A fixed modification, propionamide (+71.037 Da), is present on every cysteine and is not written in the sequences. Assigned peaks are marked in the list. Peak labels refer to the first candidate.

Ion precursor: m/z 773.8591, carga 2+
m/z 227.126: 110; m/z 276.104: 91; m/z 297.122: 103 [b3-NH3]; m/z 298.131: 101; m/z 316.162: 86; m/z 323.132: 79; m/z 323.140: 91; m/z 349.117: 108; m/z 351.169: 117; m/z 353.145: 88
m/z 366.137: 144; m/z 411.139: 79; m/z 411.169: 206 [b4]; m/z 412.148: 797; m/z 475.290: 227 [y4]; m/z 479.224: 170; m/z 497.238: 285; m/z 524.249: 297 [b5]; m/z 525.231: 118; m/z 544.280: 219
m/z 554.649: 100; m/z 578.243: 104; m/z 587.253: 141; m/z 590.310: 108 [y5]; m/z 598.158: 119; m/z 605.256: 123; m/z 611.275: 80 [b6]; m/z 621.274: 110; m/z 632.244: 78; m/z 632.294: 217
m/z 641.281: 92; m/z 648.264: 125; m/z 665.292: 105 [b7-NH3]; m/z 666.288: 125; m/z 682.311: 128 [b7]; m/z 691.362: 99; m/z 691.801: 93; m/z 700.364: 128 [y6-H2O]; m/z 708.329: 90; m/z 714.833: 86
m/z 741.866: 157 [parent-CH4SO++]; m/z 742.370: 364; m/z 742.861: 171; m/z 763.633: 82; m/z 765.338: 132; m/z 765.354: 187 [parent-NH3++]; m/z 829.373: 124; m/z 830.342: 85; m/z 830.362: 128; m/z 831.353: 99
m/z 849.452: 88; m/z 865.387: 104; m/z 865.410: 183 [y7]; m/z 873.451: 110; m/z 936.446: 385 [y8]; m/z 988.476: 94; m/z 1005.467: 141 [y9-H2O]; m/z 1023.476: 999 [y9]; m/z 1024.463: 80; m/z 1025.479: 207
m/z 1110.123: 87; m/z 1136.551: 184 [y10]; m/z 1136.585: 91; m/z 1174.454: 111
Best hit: QNAD[-18.0106]ISAM[+15.9949]QDTINK
Certainty: 20%
Other candidates: QNADIS[-18.0106]AM[+15.9949]QDTINK, probability 20%

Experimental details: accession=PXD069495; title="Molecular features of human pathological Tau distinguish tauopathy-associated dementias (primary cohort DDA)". Species sampled: Homo sapiens. Conditions of this sample: material: cerebral cortex; clinical group: chronic traumatic encephalopathy; extract: sarkosyl-insoluble fraction. Digested with trypsin. The instrument used was timsTOF Pro.